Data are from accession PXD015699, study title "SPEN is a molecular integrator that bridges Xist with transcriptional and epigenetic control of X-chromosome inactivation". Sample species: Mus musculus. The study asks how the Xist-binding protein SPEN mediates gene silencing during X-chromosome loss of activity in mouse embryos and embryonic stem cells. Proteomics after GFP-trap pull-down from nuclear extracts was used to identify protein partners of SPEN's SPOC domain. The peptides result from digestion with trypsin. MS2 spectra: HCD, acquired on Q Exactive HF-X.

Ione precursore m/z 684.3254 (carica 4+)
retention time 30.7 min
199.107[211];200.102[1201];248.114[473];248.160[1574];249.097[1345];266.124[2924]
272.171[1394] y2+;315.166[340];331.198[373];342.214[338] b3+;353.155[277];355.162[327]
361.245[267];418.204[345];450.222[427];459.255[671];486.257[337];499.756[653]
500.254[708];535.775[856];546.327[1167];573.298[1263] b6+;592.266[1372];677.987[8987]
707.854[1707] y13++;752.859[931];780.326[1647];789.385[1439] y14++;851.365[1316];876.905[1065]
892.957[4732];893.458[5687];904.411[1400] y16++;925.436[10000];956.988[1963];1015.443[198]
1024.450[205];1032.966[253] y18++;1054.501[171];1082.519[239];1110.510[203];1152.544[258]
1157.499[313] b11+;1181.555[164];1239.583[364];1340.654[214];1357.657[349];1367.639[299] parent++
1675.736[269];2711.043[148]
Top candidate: NKVSGSPEQDDYSSGRQEALGQEPR
Confidence: 90%
Lower-ranked matches: none
Chemical formula: C111H176N36O45; Monoisotopic mass: 2733.2590 Da; Precursor error: +4.9 ppm; Bonds covered: 7 of 24; Species: Mus musculus; Measured neutral mass: 2733.272 Da; Order taken from the database: N1-V3, S4-S6, E8-Q9, S13-E23, P24-R25